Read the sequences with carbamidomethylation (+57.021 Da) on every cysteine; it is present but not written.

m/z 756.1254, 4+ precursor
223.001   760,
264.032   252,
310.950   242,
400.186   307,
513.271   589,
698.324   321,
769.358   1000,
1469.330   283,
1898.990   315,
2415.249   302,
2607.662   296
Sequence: DLGNLPPNDCPPAHLASVALSLAAEYGMK - 60%
Neutral mass: 3020.472 Da
Annotated peaks:
ion	m/z
b4	400.19
b5	513.27
y6	698.32
y7	769.36

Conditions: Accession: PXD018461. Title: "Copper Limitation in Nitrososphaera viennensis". Taxonomy: Nitrososphaera viennensis EN76. Sample details: strain: EN76; material: cells; treatment: copper limitation (TETA chelator); time: 13 days; extract: TRIzol protein extract. Proteolysis: trypsin. Acquisition instrument: Q Exactive Plus. Where isotope peaks gave a fragment's charge, it was converted to its singly charged m/z.